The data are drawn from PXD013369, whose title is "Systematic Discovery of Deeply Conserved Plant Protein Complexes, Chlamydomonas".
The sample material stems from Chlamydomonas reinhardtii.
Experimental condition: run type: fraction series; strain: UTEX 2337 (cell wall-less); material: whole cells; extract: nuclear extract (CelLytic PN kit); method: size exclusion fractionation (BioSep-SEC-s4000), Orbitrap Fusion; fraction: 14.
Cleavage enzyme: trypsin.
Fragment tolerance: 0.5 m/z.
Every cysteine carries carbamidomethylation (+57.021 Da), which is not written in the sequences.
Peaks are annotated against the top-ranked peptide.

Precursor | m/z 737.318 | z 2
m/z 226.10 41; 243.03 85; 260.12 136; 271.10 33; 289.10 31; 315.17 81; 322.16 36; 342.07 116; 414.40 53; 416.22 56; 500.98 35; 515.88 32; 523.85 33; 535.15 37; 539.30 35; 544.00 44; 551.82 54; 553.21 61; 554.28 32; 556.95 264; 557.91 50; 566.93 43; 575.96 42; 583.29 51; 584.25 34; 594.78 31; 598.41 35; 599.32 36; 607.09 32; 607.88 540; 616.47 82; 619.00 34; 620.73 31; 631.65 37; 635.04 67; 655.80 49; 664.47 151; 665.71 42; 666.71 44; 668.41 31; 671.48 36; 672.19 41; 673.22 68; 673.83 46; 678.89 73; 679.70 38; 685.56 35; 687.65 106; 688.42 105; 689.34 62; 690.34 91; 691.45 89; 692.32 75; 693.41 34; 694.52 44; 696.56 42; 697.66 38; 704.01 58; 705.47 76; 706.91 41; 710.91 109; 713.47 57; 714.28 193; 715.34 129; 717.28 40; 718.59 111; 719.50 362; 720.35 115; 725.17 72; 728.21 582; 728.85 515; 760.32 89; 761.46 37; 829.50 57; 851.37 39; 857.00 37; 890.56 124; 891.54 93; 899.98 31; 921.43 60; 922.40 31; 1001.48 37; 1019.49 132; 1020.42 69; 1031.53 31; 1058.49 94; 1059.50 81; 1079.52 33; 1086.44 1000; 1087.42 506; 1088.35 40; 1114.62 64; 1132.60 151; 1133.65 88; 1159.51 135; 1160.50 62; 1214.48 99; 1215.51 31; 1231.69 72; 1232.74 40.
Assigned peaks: 260.12 = b2, 583.29 = y5, 607.88 = y10++, 714.28 = y6, 728.21 = precursor-H2O++, 760.32 = b6, 761.46 = b6 iso1, 1086.44 = y9, 1087.42 = y9 iso1, 1214.48 = y10, 1215.51 = y10 iso1
Peptide call: VCKPCDMGTYSR
Probability correct: 0.99
Modified residues: only the fixed ones
Molecular formula: C59H96N18O20S3
Intensity explained: 34%
Bonds covered: 4 of 11
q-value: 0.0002
Neutral mass: 1472.621 Da
Residues whose order the peaks leave open: V1-C2, P4-D6, G8-R12